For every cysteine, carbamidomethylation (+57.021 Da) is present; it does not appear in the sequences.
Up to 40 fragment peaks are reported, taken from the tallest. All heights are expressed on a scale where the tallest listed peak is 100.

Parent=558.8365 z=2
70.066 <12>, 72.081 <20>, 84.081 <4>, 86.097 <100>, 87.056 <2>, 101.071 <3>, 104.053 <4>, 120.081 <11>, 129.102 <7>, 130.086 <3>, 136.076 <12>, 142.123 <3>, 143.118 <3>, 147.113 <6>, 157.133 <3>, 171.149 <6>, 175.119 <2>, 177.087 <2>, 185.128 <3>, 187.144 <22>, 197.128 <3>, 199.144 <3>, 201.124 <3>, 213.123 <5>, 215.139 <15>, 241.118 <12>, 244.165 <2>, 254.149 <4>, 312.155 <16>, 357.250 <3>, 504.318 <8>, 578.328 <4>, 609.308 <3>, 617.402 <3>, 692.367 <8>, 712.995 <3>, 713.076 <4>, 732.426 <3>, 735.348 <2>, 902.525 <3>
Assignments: 147.113 = y1 | 504.318 = y4 | 617.402 = y5 | 732.426 = y6 | 902.525 = y8 | 215.139 = b2 | 129.102 = y1-H2O | 130.086 = y1-NH3 | 197.128 = b2-H2O | 254.149 = b3-H2O | 187.144 = a2 | 244.165 = a3 | 70.066 = imm(P) | 84.081 = imm(K-NH3) | 86.097 = imm(L/I) | 120.081 = imm(F)
Call: ITGIDLPLFK
Probability: 99%
Modifications: none
Elemental formula: C54H89N11O14
Bonds covered: 5 of 9
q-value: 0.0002
Species: Cryptococcus neoformans
Measured neutral mass: 1115.658 Da

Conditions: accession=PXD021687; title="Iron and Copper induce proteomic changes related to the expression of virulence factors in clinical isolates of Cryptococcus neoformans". Origin (species): Cryptococcus neoformans VNI. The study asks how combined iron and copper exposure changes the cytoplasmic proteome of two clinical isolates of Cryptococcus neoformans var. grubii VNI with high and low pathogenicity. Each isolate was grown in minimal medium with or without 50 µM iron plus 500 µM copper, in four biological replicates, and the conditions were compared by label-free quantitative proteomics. Recorded for this sample: strain: clinical isolate 2807 (VNI); material: cytoplasmic protein extract of yeast cells; medium: minimal medium. The peptides come from proteins digested with trypsin. Instrument for these spectra: Q Exactive HF.